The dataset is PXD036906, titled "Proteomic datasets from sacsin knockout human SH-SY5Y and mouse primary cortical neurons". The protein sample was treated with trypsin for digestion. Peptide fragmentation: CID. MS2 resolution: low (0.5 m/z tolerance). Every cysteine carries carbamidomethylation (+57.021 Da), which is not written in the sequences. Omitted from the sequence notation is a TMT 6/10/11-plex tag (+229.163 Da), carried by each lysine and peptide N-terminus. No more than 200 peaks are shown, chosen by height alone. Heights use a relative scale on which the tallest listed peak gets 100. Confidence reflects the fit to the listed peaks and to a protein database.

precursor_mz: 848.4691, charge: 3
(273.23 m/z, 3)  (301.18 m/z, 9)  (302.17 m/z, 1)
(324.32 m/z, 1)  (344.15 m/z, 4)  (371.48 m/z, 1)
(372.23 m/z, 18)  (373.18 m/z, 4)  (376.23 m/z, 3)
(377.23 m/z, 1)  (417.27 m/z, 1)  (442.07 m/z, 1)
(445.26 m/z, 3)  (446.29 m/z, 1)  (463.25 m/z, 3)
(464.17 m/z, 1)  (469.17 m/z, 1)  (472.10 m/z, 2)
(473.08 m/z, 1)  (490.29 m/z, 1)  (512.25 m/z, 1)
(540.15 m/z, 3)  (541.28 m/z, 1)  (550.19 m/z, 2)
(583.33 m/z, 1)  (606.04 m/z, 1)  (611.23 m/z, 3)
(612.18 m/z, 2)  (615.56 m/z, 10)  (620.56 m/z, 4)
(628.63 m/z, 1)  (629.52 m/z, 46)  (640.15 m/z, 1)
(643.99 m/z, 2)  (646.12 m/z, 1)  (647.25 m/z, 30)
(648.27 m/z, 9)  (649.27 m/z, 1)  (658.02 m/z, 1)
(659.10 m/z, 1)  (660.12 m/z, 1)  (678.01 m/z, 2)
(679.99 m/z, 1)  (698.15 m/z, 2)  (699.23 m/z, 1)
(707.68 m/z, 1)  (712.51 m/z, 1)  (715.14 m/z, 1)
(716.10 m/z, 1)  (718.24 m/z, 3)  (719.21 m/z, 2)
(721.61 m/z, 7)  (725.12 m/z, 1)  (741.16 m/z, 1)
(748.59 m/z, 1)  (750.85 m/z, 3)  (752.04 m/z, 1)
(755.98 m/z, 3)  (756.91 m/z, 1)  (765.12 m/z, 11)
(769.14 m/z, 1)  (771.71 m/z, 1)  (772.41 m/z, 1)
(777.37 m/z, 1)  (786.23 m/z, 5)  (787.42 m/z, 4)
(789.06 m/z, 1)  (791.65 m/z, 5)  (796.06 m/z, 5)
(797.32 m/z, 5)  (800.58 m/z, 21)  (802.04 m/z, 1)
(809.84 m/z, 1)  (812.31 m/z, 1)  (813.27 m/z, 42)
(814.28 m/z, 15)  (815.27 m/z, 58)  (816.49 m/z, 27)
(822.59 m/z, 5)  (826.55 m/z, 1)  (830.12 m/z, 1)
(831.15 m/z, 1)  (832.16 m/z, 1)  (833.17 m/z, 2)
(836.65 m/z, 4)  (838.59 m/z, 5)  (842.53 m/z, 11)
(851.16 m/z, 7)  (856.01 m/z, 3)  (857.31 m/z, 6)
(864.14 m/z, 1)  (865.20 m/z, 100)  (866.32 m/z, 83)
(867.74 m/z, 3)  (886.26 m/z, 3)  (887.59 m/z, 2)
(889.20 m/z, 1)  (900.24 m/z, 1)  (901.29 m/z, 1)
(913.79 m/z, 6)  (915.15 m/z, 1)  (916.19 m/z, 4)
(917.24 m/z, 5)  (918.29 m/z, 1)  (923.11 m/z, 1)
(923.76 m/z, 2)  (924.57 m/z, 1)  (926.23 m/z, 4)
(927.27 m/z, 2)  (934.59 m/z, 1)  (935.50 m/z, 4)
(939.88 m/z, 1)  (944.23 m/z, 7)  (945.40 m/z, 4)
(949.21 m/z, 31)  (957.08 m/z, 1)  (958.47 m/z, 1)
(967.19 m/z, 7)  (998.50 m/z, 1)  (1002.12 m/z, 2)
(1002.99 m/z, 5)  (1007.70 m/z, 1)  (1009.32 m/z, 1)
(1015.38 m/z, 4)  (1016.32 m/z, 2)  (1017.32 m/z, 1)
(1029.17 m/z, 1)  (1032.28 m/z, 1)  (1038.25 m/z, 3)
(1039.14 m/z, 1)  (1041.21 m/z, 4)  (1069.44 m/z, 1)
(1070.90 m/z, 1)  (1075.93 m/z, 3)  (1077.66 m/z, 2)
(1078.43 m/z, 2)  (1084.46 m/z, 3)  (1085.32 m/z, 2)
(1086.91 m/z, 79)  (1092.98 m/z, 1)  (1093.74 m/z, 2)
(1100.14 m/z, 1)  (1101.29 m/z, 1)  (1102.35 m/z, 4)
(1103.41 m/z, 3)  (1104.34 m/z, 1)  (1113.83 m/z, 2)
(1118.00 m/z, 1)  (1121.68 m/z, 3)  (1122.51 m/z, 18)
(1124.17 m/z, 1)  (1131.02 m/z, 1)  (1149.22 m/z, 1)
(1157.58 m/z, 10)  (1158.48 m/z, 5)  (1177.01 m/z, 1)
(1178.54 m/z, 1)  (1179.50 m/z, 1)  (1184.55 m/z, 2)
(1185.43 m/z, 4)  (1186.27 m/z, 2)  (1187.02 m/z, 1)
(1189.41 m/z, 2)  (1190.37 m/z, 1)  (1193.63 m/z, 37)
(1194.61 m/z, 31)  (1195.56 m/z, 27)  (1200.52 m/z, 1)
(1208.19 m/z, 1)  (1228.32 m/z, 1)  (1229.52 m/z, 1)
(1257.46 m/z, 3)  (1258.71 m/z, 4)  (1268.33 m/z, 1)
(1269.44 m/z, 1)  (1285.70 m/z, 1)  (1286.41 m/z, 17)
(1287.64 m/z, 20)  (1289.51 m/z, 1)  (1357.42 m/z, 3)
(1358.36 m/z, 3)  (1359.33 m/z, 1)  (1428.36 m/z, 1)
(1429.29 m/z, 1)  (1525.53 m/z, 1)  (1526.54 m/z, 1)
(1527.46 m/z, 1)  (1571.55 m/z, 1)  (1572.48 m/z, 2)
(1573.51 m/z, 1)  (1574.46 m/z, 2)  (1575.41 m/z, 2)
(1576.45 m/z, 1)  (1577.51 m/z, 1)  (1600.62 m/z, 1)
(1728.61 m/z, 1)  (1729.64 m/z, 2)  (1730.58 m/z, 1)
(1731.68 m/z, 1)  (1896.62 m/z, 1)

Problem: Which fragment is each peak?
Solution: 376.23 y1; 463.25 y2; 647.25 y4; 718.24 y5; 815.27 y6; 1015.38 y8; 1102.35 y9; 1286.41 y11; 643.99 y11++; 822.59 y12++; 1086.91 y18++; 1122.51 y19++; 301.18 b1; 372.23 b2; 540.15 b4; 611.23 b5; 813.27 b7; 1257.46 b9; 629.52 b9++; 765.12 b12++; 800.58 b13++; 865.20 b14++; 949.21 b16++; 1041.21 b18++; 445.26 y2-H2O; 797.32 y6-H2O; 273.23 a1; 344.15 a2; 842.53 p-H2O+++; 373.18 b2 M+1; 377.23 y1 M+1; 446.29 y2-H2O M+1; 464.17 y2 M+1; 541.28 b4 M+1; 612.18 b5 M+1; 648.27 y4 M+1; 719.21 y5 M+1; 814.28 b7 M+1; 1016.32 y8 M+1; 1103.41 y9 M+1

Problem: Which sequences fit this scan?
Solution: AAPAASDSKPSSAEPAPSSK (prob. 99%)

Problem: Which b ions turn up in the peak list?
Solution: b1, b2, b4, b5, b7, b9, b12, b13, b14, b16 and b18.

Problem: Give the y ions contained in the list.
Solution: y1, y2, y4, y5, y6, y8, y9, y11, y12, y18 and y19.